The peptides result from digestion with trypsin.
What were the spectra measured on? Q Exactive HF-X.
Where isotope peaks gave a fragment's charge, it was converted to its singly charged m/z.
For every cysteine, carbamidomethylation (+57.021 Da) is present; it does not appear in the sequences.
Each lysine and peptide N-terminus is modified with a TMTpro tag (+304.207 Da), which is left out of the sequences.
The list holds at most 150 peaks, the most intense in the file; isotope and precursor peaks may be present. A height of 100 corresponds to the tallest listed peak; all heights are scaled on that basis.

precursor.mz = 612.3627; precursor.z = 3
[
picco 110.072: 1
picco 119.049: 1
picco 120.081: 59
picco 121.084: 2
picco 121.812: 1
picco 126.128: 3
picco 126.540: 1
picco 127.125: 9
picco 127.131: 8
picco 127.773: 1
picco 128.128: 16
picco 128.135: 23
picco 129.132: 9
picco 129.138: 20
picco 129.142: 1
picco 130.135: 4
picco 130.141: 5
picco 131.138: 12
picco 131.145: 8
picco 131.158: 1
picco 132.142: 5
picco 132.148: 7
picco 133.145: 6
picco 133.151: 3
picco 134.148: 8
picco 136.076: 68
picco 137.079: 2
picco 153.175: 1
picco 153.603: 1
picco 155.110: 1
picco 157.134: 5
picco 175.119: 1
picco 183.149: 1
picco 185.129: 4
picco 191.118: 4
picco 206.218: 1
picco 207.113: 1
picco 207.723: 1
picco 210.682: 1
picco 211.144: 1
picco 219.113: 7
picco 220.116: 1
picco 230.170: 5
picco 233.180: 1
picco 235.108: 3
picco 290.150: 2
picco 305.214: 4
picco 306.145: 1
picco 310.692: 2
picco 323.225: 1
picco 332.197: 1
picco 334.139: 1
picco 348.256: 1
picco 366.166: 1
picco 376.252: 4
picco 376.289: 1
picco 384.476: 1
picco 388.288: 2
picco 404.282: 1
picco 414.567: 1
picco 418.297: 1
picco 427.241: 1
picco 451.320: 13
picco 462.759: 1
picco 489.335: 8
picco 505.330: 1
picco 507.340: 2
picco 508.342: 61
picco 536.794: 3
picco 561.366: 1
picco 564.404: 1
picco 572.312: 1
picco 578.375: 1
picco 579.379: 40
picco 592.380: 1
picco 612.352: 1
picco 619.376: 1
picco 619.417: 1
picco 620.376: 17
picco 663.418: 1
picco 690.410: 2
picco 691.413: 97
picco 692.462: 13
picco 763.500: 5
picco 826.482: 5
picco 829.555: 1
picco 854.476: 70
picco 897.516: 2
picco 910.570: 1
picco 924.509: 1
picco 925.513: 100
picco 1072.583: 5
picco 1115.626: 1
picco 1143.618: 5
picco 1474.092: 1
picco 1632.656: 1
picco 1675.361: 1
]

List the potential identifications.
ALMAYAFALAGK
Match confidence: almost certain
Also possible: nothing close

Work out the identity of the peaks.
immonium F: 120.081
immonium F M+1: 121.084
reporter ion: 126.128
reporter ion: 127.125
reporter ion: 127.131
reporter ion: 128.128
reporter ion: 128.135
reporter ion: 129.132
reporter ion: 129.138
reporter ion: 129.142
reporter ion: 130.135
reporter ion: 130.141
reporter ion: 131.138
reporter ion: 131.145
reporter ion: 132.142
reporter ion: 132.148
reporter ion: 133.145
reporter ion: 133.151
reporter ion: 134.148
immonium Y: 136.076
immonium Y M+1: 137.079
int AL-CO: 157.134
int AL: 185.129
int AF-CO: 191.118
int AY-CO: 207.113
int AF: 219.113
int AF M+1: 220.116
int AY: 235.108
int AFA: 290.150
cleaved tag: 305.214
int AYA: 306.145
int FAL: 332.197
a1: 348.256
b1: 376.252
y1: 451.320
b2: 489.335
y2: 508.342
y3-H2O: 561.366
y3: 579.379
a3: 592.380
b3: 620.376
a4: 663.418
b4: 691.413
y4: 692.462
y5: 763.500
a5: 826.482
b5: 854.476
a6: 897.516
y6: 910.570
b6: 925.513
b7: 1072.583
a8: 1115.626
b8: 1143.618